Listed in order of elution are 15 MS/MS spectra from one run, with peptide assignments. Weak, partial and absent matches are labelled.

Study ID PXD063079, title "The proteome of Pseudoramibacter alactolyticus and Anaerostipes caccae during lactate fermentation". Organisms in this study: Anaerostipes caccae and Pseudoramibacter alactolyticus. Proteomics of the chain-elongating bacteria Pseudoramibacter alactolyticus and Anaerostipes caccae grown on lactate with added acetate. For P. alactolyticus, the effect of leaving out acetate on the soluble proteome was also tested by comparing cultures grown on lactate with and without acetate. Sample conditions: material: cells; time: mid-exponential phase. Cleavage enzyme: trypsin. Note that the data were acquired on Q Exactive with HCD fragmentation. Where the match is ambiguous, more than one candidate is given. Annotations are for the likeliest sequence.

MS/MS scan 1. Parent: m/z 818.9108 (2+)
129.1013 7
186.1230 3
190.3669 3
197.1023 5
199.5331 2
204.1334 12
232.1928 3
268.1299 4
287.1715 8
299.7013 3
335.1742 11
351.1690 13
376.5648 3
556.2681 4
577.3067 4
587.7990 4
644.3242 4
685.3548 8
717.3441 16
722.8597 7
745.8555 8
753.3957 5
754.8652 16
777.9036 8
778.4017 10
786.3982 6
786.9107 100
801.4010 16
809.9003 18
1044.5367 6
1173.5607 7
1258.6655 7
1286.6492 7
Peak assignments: y2 204.1334; y3 351.1690; b7 801.4010; b10 1173.5607; b11 1286.6492; b12 2+ 717.3441; b13 2+ 745.8555; y1-H2O 129.1013; y2-H2O 186.1230; y3-CH4SO 287.1715; y6-CH4SO 644.3242; b2-NH3 197.1023; precursor-CH4SO 2+ 786.9107; precursor-H2O 2+ 809.9003
What it could be:
1. GRMEQAKKDEIM(ox)GK: 90%
Cleavages seen: 5 of 13; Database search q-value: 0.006

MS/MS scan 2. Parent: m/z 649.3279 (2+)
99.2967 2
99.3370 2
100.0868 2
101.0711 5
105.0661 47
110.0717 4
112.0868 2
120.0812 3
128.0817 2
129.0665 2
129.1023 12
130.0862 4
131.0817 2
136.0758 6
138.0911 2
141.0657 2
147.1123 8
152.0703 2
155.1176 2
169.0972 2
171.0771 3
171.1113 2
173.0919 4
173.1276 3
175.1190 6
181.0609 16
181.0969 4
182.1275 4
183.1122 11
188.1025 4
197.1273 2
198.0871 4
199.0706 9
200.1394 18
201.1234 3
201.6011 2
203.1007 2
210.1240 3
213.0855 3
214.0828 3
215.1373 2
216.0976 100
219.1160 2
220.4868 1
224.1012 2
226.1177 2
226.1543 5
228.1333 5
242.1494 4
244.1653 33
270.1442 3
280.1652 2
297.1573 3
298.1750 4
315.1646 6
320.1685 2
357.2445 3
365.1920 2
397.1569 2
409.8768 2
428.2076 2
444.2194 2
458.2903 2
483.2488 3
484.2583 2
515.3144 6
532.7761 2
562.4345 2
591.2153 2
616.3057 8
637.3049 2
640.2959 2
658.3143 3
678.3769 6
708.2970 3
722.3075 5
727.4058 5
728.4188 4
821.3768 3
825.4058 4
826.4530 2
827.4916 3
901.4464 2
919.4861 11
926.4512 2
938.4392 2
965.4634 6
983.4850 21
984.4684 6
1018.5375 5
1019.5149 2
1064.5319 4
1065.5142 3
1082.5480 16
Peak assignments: y1 147.1123; y2 244.1653; y3 357.2445; y4 458.2903; y5 515.3144; y6 678.3769; y7 825.4058; y8 926.4512; y9 983.4850; y10 1082.5480; b2 216.0976; b3 315.1646; y1-H2O 129.1023; y1-NH3 130.0862; y2-H2O 226.1543; y9-CH4SO 919.4861; y9-H2O 965.4634; y9-H2O 2+ 483.2488; y10-H2O 1064.5319; y10-NH3 1065.5142; y10-H2O 2+ 532.7761; b2-H2O 198.0871; b2-NH3 199.0706; b3-H2O 297.1573; a2 188.1025; TL-H2O internal 197.1273; QV-CO internal 200.1394; TL internal 215.1373; QV internal 228.1333; immonium Q 101.0711; immonium Y 136.0758
What it could be:
1. SQVGTM(ox)YGTLPK: 99%
Cleavages seen: 10 of 11; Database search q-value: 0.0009

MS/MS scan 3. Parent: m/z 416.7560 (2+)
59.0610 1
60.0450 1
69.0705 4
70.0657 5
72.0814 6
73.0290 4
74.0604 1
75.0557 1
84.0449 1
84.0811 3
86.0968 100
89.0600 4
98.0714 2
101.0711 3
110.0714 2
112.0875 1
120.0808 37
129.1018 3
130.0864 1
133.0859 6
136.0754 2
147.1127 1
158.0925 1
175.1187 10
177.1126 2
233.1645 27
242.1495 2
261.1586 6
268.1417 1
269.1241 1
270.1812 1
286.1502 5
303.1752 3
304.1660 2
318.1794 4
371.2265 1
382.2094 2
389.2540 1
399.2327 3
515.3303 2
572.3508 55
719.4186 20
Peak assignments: y1 175.1187; y2 303.1752; y4 515.3303; y5 572.3508; y6 719.4186; b2 261.1586; b3 318.1794; y1-NH3 158.0925; y2-NH3 286.1502; b4-H2O 399.2327; a2 233.1645; LQ internal 242.1495; GVL internal 270.1812; FGV internal 304.1660; immonium V 72.0814; immonium Q-NH3 84.0449; immonium L/I 86.0968; immonium Q 101.0711; immonium R-NH3 112.0875; immonium F 120.0808
What it could be:
1. IFGVLQR: 90%
Cleavages seen: 5 of 6

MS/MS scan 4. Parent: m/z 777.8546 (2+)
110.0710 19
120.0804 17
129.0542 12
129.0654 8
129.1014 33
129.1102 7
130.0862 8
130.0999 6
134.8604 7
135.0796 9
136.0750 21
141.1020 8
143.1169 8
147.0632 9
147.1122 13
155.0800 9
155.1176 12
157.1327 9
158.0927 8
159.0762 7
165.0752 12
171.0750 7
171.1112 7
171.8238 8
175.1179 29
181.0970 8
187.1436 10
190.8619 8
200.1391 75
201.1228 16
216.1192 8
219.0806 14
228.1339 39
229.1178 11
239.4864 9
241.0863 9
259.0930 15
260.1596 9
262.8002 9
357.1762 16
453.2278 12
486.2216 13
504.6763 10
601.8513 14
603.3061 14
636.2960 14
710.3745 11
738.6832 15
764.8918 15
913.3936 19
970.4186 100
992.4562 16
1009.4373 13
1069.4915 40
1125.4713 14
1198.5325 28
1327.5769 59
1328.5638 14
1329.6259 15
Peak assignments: y1 175.1179; y3 453.2278; y7 913.3936; y8 970.4186; y9 1069.4915; y10 1198.5325; y11 1327.5769; b2 228.1339; b3 357.1762; b4 486.2216; y1-NH3 158.0927; a2 200.1391; EV-CO internal 201.1228; EV internal 229.1178; EE internal 259.0930; immonium F 120.0804
What it could be:
1. NIEEVGSC(cam)NVMFR: 99%
Cleavages seen: 7 of 12; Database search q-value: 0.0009

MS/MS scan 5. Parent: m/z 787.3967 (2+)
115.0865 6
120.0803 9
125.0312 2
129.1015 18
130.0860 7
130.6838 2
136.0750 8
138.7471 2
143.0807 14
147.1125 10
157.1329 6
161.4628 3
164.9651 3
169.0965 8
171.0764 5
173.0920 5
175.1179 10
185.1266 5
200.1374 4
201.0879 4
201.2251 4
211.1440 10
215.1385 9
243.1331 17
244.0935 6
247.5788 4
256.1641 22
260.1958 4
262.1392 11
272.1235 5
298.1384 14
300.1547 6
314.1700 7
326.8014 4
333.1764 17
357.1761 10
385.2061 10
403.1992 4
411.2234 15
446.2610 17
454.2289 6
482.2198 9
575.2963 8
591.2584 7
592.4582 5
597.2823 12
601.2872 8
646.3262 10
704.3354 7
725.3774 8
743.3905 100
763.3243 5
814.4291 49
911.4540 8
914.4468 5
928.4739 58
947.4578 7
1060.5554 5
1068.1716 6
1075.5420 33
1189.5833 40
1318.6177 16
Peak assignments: y1 147.1125; y2 262.1392; y3 333.1764; y4 446.2610; y5 575.2963; y7 743.3905; y8 814.4291; y9 928.4739; y10 1075.5420; y11 1189.5833; y12 1318.6177; b2 143.0807; b3 256.1641; b4 385.2061; b6 646.3262; y1-H2O 129.1015; y1-NH3 130.0860; y7-H2O 725.3774; y9-NH3 911.4540; b5-NH3 482.2198; a2 115.0865; AL-CO internal 157.1329; AP internal 169.0965; AE-CO internal 173.0920; AL internal 185.1266; AE internal 201.0879; LE-CO internal 215.1385; LE internal 243.1331; EN internal 244.0935; PAE internal 298.1384; LAD internal 300.1547; ALE internal 314.1700; LEN internal 357.1761; PAEL internal 411.2234; PAELAD internal 597.2823; immonium F 120.0803
What it could be:
1. AALENFNAPAELADK: 99%
Cleavages seen: 12 of 14; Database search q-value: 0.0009

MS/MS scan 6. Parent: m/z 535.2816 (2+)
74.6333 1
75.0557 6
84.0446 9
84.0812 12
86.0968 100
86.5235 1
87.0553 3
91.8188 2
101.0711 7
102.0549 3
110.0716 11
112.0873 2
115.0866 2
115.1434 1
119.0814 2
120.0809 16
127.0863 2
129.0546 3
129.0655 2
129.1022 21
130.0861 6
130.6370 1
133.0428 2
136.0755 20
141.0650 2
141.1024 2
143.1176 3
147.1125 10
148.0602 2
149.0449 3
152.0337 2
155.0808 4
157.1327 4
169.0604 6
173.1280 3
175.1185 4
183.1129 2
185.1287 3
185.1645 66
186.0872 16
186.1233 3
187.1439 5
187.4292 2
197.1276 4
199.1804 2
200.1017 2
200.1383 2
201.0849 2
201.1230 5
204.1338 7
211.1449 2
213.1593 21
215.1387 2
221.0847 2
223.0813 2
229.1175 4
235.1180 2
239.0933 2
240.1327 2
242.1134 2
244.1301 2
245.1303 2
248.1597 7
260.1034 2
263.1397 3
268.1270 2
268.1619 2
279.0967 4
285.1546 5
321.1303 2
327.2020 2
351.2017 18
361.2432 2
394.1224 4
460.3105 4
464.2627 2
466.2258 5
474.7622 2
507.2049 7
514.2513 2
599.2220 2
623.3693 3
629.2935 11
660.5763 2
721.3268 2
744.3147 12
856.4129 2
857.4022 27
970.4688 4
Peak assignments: y1 147.1125; y2 204.1338; y3 351.2017; y4 466.2258; y5 629.2935; y6 744.3147; y7 857.4022; b2 213.1593; y1-H2O 129.1022; y1-NH3 130.0861; y2-H2O 186.1233; a2 185.1645; LD-CO internal 201.1230; LD internal 229.1175; DY internal 279.0967; DYD internal 394.1224; LDYD internal 507.2049; immonium K-NH3 84.0812; immonium L/I 86.0968; immonium F 120.0809; immonium Y 136.0755
What it could be:
1. VILDYDFGK: 99%
Cleavages seen: 7 of 8; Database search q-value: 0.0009

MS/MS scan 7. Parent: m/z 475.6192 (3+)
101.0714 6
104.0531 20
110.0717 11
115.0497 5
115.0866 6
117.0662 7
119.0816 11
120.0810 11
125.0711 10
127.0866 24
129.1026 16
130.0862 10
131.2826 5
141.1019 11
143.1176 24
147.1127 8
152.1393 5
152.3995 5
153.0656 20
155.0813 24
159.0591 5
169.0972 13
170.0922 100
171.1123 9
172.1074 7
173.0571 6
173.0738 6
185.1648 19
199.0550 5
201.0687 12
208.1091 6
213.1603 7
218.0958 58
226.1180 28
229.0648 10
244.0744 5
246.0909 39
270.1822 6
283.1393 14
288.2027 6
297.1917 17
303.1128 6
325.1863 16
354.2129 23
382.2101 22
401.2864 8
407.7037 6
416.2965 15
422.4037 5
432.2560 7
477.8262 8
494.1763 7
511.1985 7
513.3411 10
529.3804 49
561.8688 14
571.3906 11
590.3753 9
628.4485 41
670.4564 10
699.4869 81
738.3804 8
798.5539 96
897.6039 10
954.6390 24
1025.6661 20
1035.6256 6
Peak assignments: y1 147.1127; y3 416.2965; y4 529.3804; y5 628.4485; y6 699.4869; y7 798.5539; y9 954.6390; y9 2+ 477.8262; y10 1025.6661; y10 2+ 513.3411; y11 2+ 561.8688; y12 2+ 590.3753; b2 246.0909; b3 303.1128; y1-H2O 129.1026; y1-NH3 130.0862; b2-NH3 229.0648; b6-NH3 511.1985; a2 218.0958; GP-CO internal 127.0866; PA-CO internal 141.1019; VA-CO internal 143.1176; GP internal 155.0813; PA internal 169.0972; VA internal 171.1123; VI-CO internal 185.1648; VI internal 213.1603; GPA internal 226.1180; VVA internal 270.1822; GPAG internal 283.1393; PAGV internal 325.1863; immonium M 104.0531
What it could be:
1. NMGPAGVVAVIIRK: 99%
Cleavages seen: 10 of 13; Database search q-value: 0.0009

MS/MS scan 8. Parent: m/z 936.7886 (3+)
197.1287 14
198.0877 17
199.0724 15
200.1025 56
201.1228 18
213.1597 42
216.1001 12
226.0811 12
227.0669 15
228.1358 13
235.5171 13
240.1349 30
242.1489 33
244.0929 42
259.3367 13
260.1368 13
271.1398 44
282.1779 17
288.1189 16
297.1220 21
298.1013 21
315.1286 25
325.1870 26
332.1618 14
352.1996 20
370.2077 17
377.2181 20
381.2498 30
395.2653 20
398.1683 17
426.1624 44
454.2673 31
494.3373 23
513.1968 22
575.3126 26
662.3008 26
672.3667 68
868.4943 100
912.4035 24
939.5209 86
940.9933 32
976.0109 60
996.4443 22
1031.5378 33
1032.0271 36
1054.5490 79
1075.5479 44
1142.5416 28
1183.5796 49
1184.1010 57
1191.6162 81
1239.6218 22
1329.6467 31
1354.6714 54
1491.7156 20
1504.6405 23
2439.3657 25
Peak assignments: y5 575.3126; y6 672.3667; y8 868.4943; y9 939.5209; y10 1054.5490; y11 1191.6162; y12 1354.6714; y18 2+ 976.0109; y20 2+ 1075.5479; y22 2+ 1183.5796; b2 244.0929; b3 315.1286; y7-H2O 2+ 377.2181; b2-H2O 226.0811; b2-NH3 227.0669; b3-H2O 297.1220; b3-NH3 298.1013; b4-NH3 426.1624; b5-NH3 513.1968; a2 216.1001; PV internal 197.1287; AQ internal 200.1025; VT internal 201.1228; NL internal 228.1358; AQA internal 271.1398; SEA internal 288.1189
What it could be:
1. QDAQSEAQANLNALYHDAPVPEVTAR: 90%
Cleavages seen: 12 of 25; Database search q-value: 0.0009

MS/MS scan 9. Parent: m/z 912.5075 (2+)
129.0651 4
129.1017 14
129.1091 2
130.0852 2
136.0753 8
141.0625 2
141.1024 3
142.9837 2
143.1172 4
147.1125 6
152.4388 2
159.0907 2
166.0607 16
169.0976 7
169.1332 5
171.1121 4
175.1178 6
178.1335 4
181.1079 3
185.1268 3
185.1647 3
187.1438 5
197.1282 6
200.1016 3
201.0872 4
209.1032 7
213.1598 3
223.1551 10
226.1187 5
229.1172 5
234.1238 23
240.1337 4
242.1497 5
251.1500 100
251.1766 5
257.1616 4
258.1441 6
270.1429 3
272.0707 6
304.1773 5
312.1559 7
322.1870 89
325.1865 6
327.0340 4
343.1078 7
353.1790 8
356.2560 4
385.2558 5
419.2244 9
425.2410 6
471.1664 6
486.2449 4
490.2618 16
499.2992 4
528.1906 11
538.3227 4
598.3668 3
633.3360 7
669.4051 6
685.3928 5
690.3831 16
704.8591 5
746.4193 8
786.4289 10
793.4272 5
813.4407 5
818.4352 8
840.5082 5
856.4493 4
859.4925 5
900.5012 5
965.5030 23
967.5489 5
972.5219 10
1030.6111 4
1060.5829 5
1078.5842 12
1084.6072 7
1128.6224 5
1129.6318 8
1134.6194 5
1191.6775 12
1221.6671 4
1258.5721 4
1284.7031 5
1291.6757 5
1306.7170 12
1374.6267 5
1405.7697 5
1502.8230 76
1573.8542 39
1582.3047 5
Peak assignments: y1 147.1125; y4 419.2244; y5 490.2618; y7 690.3831; y8 818.4352; y9 965.5030; y10 1078.5842; y11 1191.6775; y14 1502.8230; y15 1573.8542; b2 251.1500; b3 322.1870; b6 633.3360; b7 746.4193; b8 859.4925; b10 1134.6194; b11 1221.6671; b13 1405.7697; y1-H2O 129.1017; y1-NH3 130.0852; y2-H2O 257.1616; y2-NH3 258.1441; y10-H2O 1060.5829; b3-H2O 304.1773; a2 223.1551; AG internal 129.0651; AP-CO internal 141.1024; AP internal 169.0976; PV-CO internal 169.1332; HA-CO internal 181.1079; IA internal 185.1268; PV internal 197.1282; HA internal 209.1032; DL internal 229.1172; IAG internal 242.1497; PVD internal 312.1559; PVDL internal 425.2410; PVDLL internal 538.3227; PVDLLF internal 685.3928
What it could be:
1. LHAPVDLLFQSIAGSQK: 99%
Cleavages seen: 11 of 16; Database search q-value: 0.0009

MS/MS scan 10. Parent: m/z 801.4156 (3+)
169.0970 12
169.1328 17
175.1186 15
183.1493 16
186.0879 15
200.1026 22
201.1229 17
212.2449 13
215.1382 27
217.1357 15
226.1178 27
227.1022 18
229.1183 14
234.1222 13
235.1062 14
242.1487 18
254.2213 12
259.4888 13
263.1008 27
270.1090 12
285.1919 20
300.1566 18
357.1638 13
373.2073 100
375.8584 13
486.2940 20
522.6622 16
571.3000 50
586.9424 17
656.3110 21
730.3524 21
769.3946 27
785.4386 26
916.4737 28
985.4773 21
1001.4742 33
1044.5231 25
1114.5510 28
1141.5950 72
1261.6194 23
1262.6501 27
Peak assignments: y3 373.2073; y4 486.2940; y7 785.4386; y8 916.4737; y9 1044.5231; y10 1141.5950; y10 2+ 571.3000; b3 200.1026; b10 1001.4742; b11 1114.5510; b12 1261.6194; ID-CO internal 201.1229; PQ internal 226.1178; PE internal 227.1022; ID internal 229.1183; AGI internal 242.1487; GEL internal 300.1566
What it could be:
1. AAGIDC(cam)IGKDLFPQMGELLPEK: 90%
Cleavages seen: 9 of 21; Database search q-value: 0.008

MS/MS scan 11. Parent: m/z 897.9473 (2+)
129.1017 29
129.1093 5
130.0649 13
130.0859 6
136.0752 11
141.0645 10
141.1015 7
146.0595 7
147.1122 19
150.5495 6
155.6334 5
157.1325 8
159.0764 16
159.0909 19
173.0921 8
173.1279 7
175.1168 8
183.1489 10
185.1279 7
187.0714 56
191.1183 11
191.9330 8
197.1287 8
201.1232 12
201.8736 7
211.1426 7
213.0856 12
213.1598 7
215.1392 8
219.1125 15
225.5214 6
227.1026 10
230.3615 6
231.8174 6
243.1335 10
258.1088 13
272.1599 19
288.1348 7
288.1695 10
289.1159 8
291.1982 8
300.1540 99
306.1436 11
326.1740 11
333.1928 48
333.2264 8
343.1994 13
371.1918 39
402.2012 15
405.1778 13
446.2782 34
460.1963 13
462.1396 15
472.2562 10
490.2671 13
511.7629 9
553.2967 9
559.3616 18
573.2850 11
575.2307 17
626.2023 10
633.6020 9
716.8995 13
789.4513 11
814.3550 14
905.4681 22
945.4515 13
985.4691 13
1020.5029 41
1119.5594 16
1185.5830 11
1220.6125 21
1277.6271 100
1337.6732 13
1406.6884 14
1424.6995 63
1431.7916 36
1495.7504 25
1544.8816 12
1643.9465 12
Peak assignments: y1 147.1122; y2 333.1928; y3 446.2782; y4 559.3616; y6 905.4681; y7 1020.5029; y8 1119.5594; y9 1220.6125; y10 1277.6271; y11 1424.6995; y12 1495.7504; b2 187.0714; b3 300.1540; b4 371.1918; y1-H2O 129.1017; y1-NH3 130.0859; y11-H2O 1406.6884; a2 159.0764; a3 272.1599; a4 343.1994; LA-CO internal 157.1325; TV-CO internal 173.1279; LA internal 185.1279; AF-CO internal 191.1183; TV internal 201.1232; EL-CO internal 215.1392; AF internal 219.1125; EL internal 243.1335; FGT-H2O internal 288.1348; FGT internal 306.1436; C(cam)WLL internal 573.2850; DC(cam)WL internal 575.2307; immonium W 159.0909
What it could be:
1. GELAFGTVDC(cam)WLLWK: 99%
Cleavages seen: 12 of 14; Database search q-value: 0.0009

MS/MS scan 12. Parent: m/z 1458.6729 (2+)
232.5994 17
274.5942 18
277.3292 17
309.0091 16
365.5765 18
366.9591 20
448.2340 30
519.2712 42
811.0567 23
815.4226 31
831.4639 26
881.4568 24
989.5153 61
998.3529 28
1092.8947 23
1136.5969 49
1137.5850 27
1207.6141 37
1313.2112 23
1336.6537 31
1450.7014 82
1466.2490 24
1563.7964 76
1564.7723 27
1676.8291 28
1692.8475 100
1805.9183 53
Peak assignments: y3 448.2340; y4 519.2712; y7 831.4639; y9 989.5153; y10 1136.5969; y11 1207.6141; y12 1336.6537; y13 1450.7014; y14 1563.7964; y15 1692.8475; y16 1805.9183; b9 998.3529
What it could be:
1. TGLSM(ox)DDM(ox)DLIELNEAFSAQALAC(cam)IR: 90%
Cleavages seen: 12 of 25; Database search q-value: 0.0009

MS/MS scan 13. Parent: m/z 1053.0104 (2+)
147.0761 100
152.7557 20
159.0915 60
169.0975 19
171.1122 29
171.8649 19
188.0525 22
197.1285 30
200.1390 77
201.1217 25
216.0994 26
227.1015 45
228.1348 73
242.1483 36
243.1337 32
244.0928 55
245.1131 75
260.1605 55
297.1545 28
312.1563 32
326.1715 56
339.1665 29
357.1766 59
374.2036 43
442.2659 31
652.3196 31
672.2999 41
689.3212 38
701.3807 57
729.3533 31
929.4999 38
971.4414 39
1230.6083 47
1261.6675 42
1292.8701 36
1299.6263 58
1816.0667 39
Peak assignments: y1 147.0761; y2 260.1605; y3 374.2036; y5 689.3212; b2 171.1122; b3 242.1483; b5 442.2659; b14 1230.6083; y2-NH3 243.1337; y3-NH3 357.1766; y5-NH3 672.2999; b15-H2O 1299.6263; NL-CO internal 200.1390; SL internal 201.1217; EN-CO internal 216.0994; NL internal 228.1348; EN internal 244.0928; immonium W 159.0915
What it could be:
1. GLASLC(cam)VGGGMGVASVWENLQ: 90%
Cleavages seen: 8 of 20; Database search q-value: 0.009

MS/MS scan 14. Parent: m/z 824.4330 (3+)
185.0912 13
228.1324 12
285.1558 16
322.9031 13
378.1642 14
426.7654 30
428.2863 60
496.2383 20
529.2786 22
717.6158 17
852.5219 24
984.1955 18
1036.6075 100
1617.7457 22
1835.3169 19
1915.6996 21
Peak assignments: y4 428.2863; y8 852.5219; y8 2+ 426.7654; y10 1036.6075; b3 285.1558; b5 529.2786; PS internal 185.0912; VQ internal 228.1324; VDY internal 378.1642; PSPVD internal 496.2383
What it could be:
1. GVQMLVDAIVDYMPSPVDIPAIK: 60%

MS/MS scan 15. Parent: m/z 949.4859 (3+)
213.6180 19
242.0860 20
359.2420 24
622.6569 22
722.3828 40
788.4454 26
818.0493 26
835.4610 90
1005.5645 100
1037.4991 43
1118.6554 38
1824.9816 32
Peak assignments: y6 722.3828; y7 835.4610; y9 1005.5645; y10 1118.6554; b10 1037.4991
What it could be:
1. TSSGYSLLDLM(ox)IGSEGTLGIITEMTLK: 60%